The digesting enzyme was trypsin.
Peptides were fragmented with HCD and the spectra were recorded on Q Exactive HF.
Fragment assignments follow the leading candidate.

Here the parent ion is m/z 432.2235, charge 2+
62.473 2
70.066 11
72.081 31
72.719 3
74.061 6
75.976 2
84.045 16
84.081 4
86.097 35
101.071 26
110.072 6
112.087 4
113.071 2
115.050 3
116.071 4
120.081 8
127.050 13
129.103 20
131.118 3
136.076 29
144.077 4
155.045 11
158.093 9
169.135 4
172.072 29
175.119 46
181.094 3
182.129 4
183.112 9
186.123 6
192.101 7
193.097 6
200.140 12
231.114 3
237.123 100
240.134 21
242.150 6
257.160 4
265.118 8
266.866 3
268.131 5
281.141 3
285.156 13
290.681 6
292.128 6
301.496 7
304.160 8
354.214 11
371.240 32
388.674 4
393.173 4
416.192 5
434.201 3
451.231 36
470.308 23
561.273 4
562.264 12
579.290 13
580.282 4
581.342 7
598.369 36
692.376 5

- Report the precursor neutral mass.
  A neutral mass of 862.432 Da follows from (m/z − 1.00728) × 2.

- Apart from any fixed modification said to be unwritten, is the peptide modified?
  Nope.

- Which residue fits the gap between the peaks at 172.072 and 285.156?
  The residue mass of leucine or isoleucine (L/I) is 113.084, which matches the gap of 113.084.

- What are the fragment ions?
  {"175.119": "y1 +R", "304.160": "y2 +E", "451.231": "y3 +F", "579.290": "y4 +Q", "692.376": "y5 +L", "172.072": "b2 +GN", "285.156": "b3 +L", "158.093": "y1-NH3", "434.201": "y3-NH3", "561.273": "y4-H2O", "562.264": "y4-NH3", "281.141": "y4-H2O++", "155.045": "b2-NH3", "268.131": "b3-NH3", "144.077": "a2", "257.160": "a3", "84.045": "Imm-E-H2O", "86.097": "Imm-L/I", "101.071": "Imm-Q", "112.087": "Imm-R-NH3", "120.081": "Imm-F"}

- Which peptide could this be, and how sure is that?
  GNLQFER - firm

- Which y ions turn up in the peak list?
  y1, y2, y3, y4 and y5.